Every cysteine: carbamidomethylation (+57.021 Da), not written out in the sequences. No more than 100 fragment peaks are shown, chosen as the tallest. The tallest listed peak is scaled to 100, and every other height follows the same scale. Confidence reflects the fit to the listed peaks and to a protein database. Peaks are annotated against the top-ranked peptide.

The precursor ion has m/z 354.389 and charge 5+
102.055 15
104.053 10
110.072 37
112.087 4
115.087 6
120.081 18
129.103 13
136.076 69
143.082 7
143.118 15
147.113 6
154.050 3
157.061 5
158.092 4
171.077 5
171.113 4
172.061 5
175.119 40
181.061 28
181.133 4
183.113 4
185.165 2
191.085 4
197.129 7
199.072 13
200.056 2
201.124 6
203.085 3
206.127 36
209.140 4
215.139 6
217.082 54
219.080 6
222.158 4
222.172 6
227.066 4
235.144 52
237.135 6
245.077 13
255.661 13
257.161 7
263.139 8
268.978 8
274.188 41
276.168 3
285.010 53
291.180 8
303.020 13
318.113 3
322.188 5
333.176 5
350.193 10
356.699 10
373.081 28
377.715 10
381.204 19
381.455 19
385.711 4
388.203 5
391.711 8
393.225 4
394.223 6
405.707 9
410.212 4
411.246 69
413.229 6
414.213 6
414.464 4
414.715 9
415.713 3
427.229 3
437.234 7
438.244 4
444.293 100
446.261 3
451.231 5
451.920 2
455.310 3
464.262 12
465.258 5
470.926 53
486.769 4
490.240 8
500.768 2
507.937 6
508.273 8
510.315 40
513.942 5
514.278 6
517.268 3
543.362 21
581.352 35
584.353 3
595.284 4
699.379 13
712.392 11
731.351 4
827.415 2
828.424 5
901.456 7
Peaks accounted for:
102.055	imm(E)
104.053	imm(M)
110.072	imm(H)
112.087	imm(R-NH3)
158.092	y1-NH3
175.119	y1
201.124	a2
206.127	y3++
255.661	y4++
257.161	y2-NH3
274.188	y2
291.180	y5++
318.113	internal DMA
356.699	y6++
394.223	y3-NH3
411.246	y3
414.213	y7++
451.920	y11+++
455.310	internal GLRK
470.926	y12+++
510.315	y4
513.942	y13+++
514.278	y13+++ isotope
581.352	y5
712.392	y6
827.415	y7
Best hit: LDEGLRKEDMAVHVR - 99%
Mods: none | Formula: C74H126N24O24S | Intensity explained: 36% | Organism: Homo sapiens | Observed mass: 1766.909 Da | Residues whose order the peaks leave open: L1-D2, L5-E8

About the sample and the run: Organism of origin: Homo sapiens. The sample: material: bladder tissue; method: LC-MS/MS, Q Exactive HF. Digestion enzyme: trypsin. Method used for fragmentation: HCD.